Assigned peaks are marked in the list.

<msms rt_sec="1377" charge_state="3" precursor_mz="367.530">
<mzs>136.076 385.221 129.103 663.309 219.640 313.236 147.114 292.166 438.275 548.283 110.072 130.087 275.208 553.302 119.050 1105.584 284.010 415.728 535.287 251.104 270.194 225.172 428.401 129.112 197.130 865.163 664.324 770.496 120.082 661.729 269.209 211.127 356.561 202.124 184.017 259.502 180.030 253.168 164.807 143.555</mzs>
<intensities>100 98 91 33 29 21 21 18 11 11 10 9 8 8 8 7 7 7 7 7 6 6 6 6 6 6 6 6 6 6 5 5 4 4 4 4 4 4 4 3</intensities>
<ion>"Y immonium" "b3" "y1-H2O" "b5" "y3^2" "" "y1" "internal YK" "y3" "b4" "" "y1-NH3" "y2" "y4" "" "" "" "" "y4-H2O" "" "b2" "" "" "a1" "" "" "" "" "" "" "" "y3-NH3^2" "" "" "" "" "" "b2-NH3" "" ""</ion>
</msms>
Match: RLDYDYKK
Reliability: almost certain
Modifications: none
Molecular formula: C50H77N13O15
Theoretical neutral mass: 1099.5662 Da
Matched intensity: 76%
Backbone bonds with an ion: 6 of 7
Taxon: Homo sapiens
Observed mass: 1099.568 Da
Order not shown by the fragments: R1-L2

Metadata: Species: Homo sapiens. Protease: trypsin. MS2 fragmentation method: HCD.